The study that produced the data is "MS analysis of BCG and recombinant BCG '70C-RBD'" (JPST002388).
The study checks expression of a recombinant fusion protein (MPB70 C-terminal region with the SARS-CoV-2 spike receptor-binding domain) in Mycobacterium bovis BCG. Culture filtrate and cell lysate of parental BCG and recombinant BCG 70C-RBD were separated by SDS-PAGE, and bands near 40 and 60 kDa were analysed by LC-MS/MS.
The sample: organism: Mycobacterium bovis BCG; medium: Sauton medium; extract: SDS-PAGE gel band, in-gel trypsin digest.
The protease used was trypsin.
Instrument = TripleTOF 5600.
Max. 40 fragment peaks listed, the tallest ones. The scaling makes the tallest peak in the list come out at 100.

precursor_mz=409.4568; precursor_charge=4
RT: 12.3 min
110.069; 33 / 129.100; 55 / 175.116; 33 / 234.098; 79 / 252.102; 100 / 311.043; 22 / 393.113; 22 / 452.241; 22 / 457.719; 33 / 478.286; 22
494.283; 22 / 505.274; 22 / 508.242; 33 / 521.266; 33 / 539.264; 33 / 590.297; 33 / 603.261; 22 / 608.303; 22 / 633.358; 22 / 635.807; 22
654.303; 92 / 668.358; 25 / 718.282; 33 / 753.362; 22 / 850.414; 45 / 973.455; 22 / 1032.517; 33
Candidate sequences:
1. IGGHLKDPVDSHM[+15.9949]GR (prob. 0.90)
Mods: oxidation on M13 | Molecular formula: C68H111N23O22S | Calculated monoisotopic mass: 1633.7995 Da | Mass error: -0.8 ppm | Intensity explained: 32% | Cleavages seen: 6 of 14 | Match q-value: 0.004 | Stretches of unproven order: I1-H4, K6-D7, P8-V9, S11-G14
Peak annotations: 110.069: immonium H, 175.116: y1, 457.719: y8++, 478.286: b5, 539.264: y5-CH4SO, 603.261: y5, 635.807: y11++, 718.282: y6, 850.414: y8-CH4SO, 1032.517: b10